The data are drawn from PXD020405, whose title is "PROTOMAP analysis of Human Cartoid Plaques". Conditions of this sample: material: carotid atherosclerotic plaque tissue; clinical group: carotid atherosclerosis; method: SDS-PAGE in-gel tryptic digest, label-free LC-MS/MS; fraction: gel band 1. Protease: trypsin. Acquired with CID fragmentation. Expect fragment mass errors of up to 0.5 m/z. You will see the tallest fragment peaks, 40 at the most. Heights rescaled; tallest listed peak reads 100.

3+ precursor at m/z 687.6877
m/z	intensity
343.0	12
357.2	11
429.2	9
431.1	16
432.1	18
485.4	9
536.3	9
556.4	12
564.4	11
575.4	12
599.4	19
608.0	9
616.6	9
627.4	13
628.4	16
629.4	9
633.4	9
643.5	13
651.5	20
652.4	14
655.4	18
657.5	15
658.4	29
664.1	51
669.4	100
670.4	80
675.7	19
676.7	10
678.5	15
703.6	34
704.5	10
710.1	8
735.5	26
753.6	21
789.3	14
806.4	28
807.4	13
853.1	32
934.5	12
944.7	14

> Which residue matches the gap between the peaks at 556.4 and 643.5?
Gap: 87.1 | Match: serine (S) | Residue mass: 87.0

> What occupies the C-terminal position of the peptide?
The residue is arginine (R).

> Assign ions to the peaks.
m/z 357.2: b4
m/z 485.4: b5
m/z 536.3: y4
m/z 556.4: b6
m/z 564.4: b11++
m/z 628.4: b12++
m/z 643.5: b7
m/z 664.1: b13++
m/z 710.1: y12++
m/z 735.5: y6
m/z 753.6: y13++
m/z 789.3: y14++
m/z 806.4: y7
m/z 807.4: y7 13C
m/z 853.1: y15++
m/z 934.5: y8

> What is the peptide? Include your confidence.
GSLVQASE(cam)ANLQAAQDFVR, 0.85; else something else, 0.15

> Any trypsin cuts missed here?
There are none.